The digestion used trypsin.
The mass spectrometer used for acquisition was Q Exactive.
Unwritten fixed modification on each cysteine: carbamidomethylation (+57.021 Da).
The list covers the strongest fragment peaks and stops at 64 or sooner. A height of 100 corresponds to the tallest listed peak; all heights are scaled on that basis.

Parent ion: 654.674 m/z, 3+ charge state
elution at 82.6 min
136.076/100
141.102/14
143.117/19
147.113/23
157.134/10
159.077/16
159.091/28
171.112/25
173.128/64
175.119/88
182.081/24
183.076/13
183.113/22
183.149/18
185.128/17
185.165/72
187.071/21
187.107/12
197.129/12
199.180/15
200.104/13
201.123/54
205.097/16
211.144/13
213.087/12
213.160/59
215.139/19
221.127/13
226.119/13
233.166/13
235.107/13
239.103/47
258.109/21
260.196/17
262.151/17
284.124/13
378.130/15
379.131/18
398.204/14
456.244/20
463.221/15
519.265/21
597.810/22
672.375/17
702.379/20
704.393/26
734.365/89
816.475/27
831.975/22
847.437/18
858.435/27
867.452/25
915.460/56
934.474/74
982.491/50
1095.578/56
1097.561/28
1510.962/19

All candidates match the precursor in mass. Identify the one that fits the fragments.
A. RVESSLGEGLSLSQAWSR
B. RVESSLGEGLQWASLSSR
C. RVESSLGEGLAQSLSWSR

The answer is A.

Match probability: 0.99
Matched peaks: 734.365 = y6, 175.119 = y1, 934.474 = y8, 915.460 = b9, 159.091 = Imm-W, 1097.561 = b11-18, 858.435 = b8, 519.265 = y4, 702.379 = y13^2, 847.437 = y7, 672.375 = b6, 262.151 = y2